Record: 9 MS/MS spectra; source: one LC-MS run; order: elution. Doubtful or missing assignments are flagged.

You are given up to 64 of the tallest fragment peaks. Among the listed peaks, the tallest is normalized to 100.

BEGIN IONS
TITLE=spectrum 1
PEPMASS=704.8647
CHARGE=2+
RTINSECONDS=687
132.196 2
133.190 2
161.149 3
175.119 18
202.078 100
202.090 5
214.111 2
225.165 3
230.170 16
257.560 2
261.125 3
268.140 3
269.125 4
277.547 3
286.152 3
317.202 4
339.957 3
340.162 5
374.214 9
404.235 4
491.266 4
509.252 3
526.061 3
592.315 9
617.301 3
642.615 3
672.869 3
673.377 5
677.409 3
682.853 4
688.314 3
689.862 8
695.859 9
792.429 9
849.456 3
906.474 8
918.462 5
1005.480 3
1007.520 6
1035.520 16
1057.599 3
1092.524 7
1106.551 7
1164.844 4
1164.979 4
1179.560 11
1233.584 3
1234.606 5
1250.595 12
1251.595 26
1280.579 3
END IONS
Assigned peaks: 175.119 -> y1 +R; 374.214 -> y3 +AQ; 617.301 -> y6 +GGE; 918.462 -> y9 +TLS; 1092.524 -> y11 +SS; 317.202 -> b1 +[TMT6plex]-S; 404.235 -> b2 +S; 491.266 -> b3 +S; 592.315 -> b4 +T; 792.429 -> b6 +LS; 849.456 -> b7 +G; 906.474 -> b8 +G; 1035.520 -> b9 +E; 1106.551 -> b10 +A; 1234.606 -> b11 +Q; 286.152 -> y2-NH3; 1007.520 -> a9; 695.859 -> precursor-H2O^2+; 230.170 -> whole tag
Candidate sequences:
- [TMT6plex]-SSSTLSGGEAQR (prob. 99%)

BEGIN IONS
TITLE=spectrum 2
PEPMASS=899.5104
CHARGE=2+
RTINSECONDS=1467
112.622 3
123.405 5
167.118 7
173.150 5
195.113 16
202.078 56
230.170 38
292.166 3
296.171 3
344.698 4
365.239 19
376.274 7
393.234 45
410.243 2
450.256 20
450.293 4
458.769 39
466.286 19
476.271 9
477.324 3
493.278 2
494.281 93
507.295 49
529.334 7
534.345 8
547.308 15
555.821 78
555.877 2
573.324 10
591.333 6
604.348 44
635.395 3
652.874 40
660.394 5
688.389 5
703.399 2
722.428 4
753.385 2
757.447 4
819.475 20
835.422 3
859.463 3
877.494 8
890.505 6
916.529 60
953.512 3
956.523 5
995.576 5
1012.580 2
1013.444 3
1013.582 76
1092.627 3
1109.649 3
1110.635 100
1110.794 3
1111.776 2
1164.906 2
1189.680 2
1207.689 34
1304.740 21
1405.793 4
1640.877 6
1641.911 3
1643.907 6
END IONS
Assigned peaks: 376.274 -> y1 +K[TMT6plex]; 477.324 -> y2 +T; 534.345 -> y3 +G; 635.395 -> y4 +T; 722.428 -> y5 +S; 819.475 -> y6 +P; 410.243 -> y6^2+; 916.529 -> y7 +P; 458.769 -> y7^2+; 1013.582 -> y8 +P; 507.295 -> y8^2+; 1110.635 -> y9 +P; 555.821 -> y9^2+; 1207.689 -> y10 +P; 604.348 -> y10^2+; 1304.740 -> y11 +P; 652.874 -> y11^2+; 1405.793 -> y12 +T; 703.399 -> y12^2+; 393.234 -> b1 +[TMT6plex]-Y; 494.281 -> b2 +T; 591.333 -> b3 +P; 688.389 -> b4 +P; 450.256 -> y7-NH3^2+; 995.576 -> y8-H2O; 1092.627 -> y9-H2O; 547.308 -> y9-NH3^2+; 1189.680 -> y10-H2O; 476.271 -> b2-H2O; 573.324 -> b3-H2O; 365.239 -> a1; 466.286 -> a2; 660.394 -> a4; 890.505 -> precursor-H2O^2+; 167.118 -> int PP-CO; 195.113 -> int PP; 292.166 -> int PPP; 230.170 -> whole tag
Candidate sequences:
- [TMT6plex]-YTPPPPPPSTGTK[TMT6plex] (prob. 99%)

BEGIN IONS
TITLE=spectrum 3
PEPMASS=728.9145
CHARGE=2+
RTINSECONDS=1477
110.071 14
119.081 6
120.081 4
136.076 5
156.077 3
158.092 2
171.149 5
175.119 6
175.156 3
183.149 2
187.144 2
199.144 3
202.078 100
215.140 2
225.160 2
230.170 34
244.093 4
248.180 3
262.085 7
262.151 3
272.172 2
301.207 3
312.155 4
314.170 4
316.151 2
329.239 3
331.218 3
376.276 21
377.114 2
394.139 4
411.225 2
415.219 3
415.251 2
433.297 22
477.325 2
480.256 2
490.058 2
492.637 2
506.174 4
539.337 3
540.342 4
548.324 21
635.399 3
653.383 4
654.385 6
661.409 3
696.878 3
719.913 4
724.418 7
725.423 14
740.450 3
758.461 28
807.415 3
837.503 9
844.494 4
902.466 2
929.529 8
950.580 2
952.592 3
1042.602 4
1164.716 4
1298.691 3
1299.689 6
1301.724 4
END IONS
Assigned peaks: 376.276 -> y1 +K[TMT6plex]; 433.297 -> y2 +G; 548.324 -> y3 +D; 661.409 -> y4 +I; 758.461 -> y5 +P; 929.529 -> y7 +GN; 1042.602 -> y8 +L; 199.144 -> b2 +VV; 314.170 -> b3 +D; 415.219 -> b4 +T; 740.450 -> y5-H2O; 171.149 -> a2; 719.913 -> precursor-H2O^2+; 316.151 -> int VDT; 230.170 -> whole tag
Candidate sequences:
- VVDTLGNPIDGK[TMT6plex] (prob. 99%)

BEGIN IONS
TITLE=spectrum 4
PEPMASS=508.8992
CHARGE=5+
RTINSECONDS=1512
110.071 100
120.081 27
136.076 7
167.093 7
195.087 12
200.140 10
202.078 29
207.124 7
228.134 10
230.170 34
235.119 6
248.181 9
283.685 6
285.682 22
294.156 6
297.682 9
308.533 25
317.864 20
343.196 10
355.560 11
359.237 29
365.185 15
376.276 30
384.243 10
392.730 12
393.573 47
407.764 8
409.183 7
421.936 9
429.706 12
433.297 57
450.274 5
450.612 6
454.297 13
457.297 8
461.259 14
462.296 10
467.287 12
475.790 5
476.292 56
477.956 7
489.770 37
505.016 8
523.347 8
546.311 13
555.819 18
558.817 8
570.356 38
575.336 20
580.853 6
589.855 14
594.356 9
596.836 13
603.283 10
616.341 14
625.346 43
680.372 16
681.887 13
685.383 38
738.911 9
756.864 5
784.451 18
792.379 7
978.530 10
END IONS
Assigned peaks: 376.276 -> y1 +K[TMT6plex]; 433.297 -> y2 +G; 570.356 -> y3 +H; 285.682 -> y3^2+; 685.383 -> y4 +D; 343.196 -> y4^2+; 784.451 -> y5 +V; 392.730 -> y5^2+; 461.259 -> y6^2+ +H; 978.530 -> y7 +G; 489.770 -> y7^2+; 546.311 -> y8^2+ +I; 596.836 -> y9^2+ +T; 625.346 -> y10^2+ +G; 681.887 -> y11^2+ +I; 738.911 -> y12^2+ +N; 407.764 -> b3^2+ +[TMT6plex]-NK[TMT6plex]P[Oxidation]; 476.292 -> b4^2+ +H; 317.864 -> b4^3+; 355.560 -> b5^3+ +L; 589.855 -> b6^2+ +N; 393.573 -> b6^3+; 450.274 -> b8^3+ +IG; 616.341 -> y10-H2O^2+; 467.287 -> b4-H2O^2+; 580.853 -> b6-H2O^2+; 167.093 -> int GH-CO; 195.087 -> int GH; 200.140 -> int LN-CO; 228.134 -> int LN; 294.156 -> int GHV; 409.183 -> int GHVD; 110.071 -> H immonium; 230.170 -> whole tag; 450.612 -> b8^3+ 13C
Candidate sequences:
- [TMT6plex]-NK[TMT6plex]P[Oxidation]HLNIGTIGHVDHGK[TMT6plex] (prob. 55%)

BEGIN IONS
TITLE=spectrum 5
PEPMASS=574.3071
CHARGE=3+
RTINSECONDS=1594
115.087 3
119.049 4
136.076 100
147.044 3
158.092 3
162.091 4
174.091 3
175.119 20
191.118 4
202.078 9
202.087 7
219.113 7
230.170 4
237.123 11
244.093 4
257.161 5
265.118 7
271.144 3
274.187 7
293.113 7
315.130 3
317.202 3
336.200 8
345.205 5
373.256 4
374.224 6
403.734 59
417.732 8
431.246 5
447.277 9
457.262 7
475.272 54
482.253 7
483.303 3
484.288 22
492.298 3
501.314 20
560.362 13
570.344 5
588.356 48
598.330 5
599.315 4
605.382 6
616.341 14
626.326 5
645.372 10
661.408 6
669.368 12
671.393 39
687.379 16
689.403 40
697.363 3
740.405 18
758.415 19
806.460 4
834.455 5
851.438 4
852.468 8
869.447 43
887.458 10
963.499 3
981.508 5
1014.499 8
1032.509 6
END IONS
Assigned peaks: 175.119 -> y1 +R; 274.187 -> y2 +V; 373.256 -> y3 +V; 501.314 -> y4 +Q; 616.341 -> y5 +D; 687.379 -> y6 +A; 758.415 -> y7 +A; 869.447 -> y8 +E[Dehydrated]; 1032.509 -> y9 +Y; 317.202 -> b1 +[TMT6plex]-S; 374.224 -> b2 +G; 475.272 -> b3 +T; 588.356 -> b4 +L; 689.403 -> b5 +T; 852.468 -> b6 +Y; 963.499 -> b7 +E[Dehydrated]; 158.092 -> y1-NH3; 257.161 -> y2-NH3; 483.303 -> y4-H2O; 484.288 -> y4-NH3; 598.330 -> y5-H2O; 599.315 -> y5-NH3; 669.368 -> y6-H2O; 740.405 -> y7-H2O; 851.438 -> y8-H2O; 1014.499 -> y9-H2O; 457.262 -> b3-H2O; 570.344 -> b4-H2O; 671.393 -> b5-H2O; 834.455 -> b6-H2O; 447.277 -> a3; 560.362 -> a4; 661.408 -> a5; 237.123 -> int TY-CO; 244.093 -> int DQ; 265.118 -> int TY; 315.130 -> int ADQ; 136.076 -> Y immonium; 230.170 -> whole tag
Candidate sequences:
- [TMT6plex]-SGTLTYE[Dehydrated]AADQVVR (prob. 85%)

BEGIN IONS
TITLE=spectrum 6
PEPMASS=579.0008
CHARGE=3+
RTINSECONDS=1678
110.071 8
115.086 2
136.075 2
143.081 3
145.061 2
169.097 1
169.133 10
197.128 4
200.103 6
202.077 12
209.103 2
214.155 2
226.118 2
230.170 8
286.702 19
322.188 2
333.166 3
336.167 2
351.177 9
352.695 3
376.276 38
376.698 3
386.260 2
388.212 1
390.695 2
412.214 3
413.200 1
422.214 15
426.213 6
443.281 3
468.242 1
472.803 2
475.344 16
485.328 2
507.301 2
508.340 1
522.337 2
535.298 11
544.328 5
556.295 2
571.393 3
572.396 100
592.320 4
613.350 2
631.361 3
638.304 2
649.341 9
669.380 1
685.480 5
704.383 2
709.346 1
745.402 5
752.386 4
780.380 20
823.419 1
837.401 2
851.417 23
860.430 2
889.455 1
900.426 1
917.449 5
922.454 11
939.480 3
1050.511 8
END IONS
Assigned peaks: 376.276 -> y1 +K[TMT6plex]; 475.344 -> y2 +V; 572.396 -> y3 +P; 286.702 -> y3^2+; 685.480 -> y4 +I; 351.177 -> b3 +NVH; 422.214 -> b4 +A; 535.298 -> b5 +I; 592.320 -> b6 +G; 649.341 -> b7 +G; 780.380 -> b8 +M; 390.695 -> b8^2+; 851.417 -> b9 +A; 426.213 -> b9^2+; 922.454 -> b10 +A; 1050.511 -> b11 +Q; 333.166 -> b3-H2O; 507.301 -> a5; 752.386 -> a8; 823.419 -> a9; 115.086 -> int AA-CO; 143.081 -> int AA; 169.133 -> int PV-CO; 197.128 -> int PV; 200.103 -> int AQ; 209.103 -> int HA; 322.188 -> int HAI; 110.071 -> H immonium; 230.170 -> whole tag
Candidate sequences:
- NVHAIGGMAAQIPVK[TMT6plex] (prob. 99%)

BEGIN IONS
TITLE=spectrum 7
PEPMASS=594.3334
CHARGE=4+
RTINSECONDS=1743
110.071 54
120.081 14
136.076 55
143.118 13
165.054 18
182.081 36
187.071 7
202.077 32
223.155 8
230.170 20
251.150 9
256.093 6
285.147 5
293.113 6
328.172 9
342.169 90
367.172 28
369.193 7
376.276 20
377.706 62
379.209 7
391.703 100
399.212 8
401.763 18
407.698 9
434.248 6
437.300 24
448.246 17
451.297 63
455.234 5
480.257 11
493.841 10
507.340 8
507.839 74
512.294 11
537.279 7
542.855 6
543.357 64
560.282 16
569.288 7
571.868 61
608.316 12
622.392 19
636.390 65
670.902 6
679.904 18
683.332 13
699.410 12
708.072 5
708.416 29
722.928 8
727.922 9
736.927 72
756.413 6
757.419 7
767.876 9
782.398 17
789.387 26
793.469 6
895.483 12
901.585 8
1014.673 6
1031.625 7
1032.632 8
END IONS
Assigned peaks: 182.081 -> y1 +Y; 560.282 -> y5; 789.387 -> y7 +TQ; 401.763 -> b3^2+ +[TMT6plex]-K[TMT6plex]TN; 901.585 -> b4 +V; 451.297 -> b4^2+; 1014.673 -> b5 +I; 507.839 -> b5^2+; 543.357 -> b6^2+ +A; 571.868 -> b7^2+ +G; 636.390 -> b8^2+ +E; 679.904 -> b9^2+ +S; 708.416 -> b10^2+ +G; 736.927 -> b11^2+ +G; 793.469 -> b12^2+ +I; 708.072 -> b17^3+; 670.902 -> b9-H2O^2+; 699.410 -> b10-H2O^2+; 727.922 -> b11-H2O^2+; 187.071 -> int GE; 223.155 -> int HI-CO; 251.150 -> int HI; 367.172 -> int TQH; 379.209 -> int QHI; 480.257 -> int ITQH; 110.071 -> H immonium; 136.076 -> Y immonium; 230.170 -> whole tag
Candidate sequences:
- [TMT6plex]-K[TMT6plex]TNVIAGESGGITQHIGAY (prob. 99%)

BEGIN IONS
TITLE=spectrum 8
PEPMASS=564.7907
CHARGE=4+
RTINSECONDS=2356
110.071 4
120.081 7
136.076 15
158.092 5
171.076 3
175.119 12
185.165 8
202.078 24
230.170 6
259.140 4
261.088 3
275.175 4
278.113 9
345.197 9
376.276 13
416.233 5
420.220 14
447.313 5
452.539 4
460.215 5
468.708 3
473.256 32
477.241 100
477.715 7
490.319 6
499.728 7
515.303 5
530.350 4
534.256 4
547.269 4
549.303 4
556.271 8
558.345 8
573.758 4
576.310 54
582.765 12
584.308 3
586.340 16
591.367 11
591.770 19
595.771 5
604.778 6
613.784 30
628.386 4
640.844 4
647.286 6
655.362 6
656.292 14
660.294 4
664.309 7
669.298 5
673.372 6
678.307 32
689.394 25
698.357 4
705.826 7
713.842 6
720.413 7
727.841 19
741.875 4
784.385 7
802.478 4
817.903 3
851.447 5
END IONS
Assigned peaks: 175.119 -> y1 +R; 420.220 -> y4 +GST; 477.241 -> y5 +G; 576.310 -> y6 +V; 689.394 -> y7 +L; 802.478 -> y8 +I; 584.308 -> y11^2+ +DE[Cation:Na]V; 640.844 -> y12^2+ +I; 698.357 -> y13^2+ +D; 741.875 -> y14^2+ +S; 345.197 -> b1 +[TMT6plex]-D; 416.233 -> b2 +A; 473.256 -> b3 +G; 586.340 -> b4 +L; 673.372 -> b5 +S; 158.092 -> y1-NH3; 259.140 -> y2-NH3; 460.215 -> y5-NH3; 655.362 -> b5-H2O; 558.345 -> a4; 230.170 -> whole tag
Candidate sequences:
- [TMT6plex]-DAGLSTSDIDEVILVGGSTR + a sodium ion in place of a proton (+21.982 Da) (site open) (prob. 90%)

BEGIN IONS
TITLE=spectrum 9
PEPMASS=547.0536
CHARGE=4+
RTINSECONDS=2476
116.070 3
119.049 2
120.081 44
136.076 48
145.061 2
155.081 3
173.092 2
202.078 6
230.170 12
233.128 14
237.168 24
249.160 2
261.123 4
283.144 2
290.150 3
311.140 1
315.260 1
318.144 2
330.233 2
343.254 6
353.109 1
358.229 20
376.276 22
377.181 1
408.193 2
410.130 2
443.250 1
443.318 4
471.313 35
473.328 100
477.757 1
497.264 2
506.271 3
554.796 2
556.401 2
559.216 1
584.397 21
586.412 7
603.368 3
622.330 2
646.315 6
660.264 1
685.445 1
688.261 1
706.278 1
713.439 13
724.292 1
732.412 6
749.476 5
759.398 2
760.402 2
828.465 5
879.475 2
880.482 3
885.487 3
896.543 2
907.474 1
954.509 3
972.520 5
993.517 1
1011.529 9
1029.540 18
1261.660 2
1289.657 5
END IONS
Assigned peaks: 376.276 -> y1 +K[TMT6plex]; 473.328 -> y2 +P; 237.168 -> y2^2+; 586.412 -> y3 +L; 749.476 -> y4 +Y; 896.543 -> y5 +F; 358.229 -> b1 +[TMT6plex]-Q; 471.313 -> b2 +L; 584.397 -> b3 +L; 713.439 -> b4 +E; 828.465 -> b5 +N[Deamidated]; 885.487 -> b6 +G; 972.520 -> b7 +S; 1029.540 -> b8 +G; 1289.657 -> b10 +PY; 954.509 -> b7-H2O; 1011.529 -> b8-H2O; 330.233 -> a1; 443.318 -> a2; 556.401 -> a3; 685.445 -> a4; 1261.660 -> a10; 145.061 -> int GS; 155.081 -> int GP; 233.128 -> int PY-CO; 261.123 -> int PY; 283.144 -> int YF-CO; 311.140 -> int YF; 318.144 -> int GPY; 408.193 -> int PYF; 120.081 -> F immonium; 136.076 -> Y immonium; 230.170 -> whole tag
Candidate sequences:
- [TMT6plex]-QLLEN[Deamidated]GSGPYFYLPK[TMT6plex] (prob. 99%)

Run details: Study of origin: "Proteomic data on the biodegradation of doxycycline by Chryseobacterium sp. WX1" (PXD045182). Sample: Chryseobacterium sp. P567. Sample details: strain: WX1; material: cells; time: 24 h; medium: doxycycline degradation medium. Proteins were proteolysed with trypsin. Tandem mass spectra were obtained on Orbitrap Exploris 480 by means of HCD fragmentation.